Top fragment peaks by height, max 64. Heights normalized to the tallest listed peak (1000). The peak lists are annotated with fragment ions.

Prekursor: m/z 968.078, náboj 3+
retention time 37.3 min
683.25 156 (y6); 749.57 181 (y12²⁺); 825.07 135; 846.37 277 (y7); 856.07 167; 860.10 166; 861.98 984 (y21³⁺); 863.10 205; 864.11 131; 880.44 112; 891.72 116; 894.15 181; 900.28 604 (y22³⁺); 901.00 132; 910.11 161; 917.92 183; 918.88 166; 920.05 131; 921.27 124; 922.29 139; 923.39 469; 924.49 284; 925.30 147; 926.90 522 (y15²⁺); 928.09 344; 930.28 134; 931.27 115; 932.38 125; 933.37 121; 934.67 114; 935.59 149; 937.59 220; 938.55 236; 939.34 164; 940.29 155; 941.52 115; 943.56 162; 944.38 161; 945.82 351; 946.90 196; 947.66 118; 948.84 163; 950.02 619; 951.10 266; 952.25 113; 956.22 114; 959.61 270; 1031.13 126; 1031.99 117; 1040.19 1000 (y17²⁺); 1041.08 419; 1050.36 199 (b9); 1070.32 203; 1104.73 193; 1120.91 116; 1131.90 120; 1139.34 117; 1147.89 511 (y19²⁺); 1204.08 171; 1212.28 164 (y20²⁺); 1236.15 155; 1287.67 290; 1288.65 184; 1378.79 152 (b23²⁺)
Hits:
#1 GFN[+0.9840]C[+57.0215]ESKPEPEETC[+57.0215]FDKYTGNTYK, 75%
#2 something else, 25%
Neutral mass: 2901.212 Da

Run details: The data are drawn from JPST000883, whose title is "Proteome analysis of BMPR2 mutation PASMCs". organism=Mus musculus. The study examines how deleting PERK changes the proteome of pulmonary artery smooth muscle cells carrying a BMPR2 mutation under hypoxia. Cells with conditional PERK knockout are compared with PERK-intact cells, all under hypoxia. Sample details: material: pulmonary artery smooth muscle cells; treatment: hypoxia. Protease used: trypsin. Source instrument: Orbitrap Fusion ETD. Expect fragment mass errors of up to 0.5 m/z.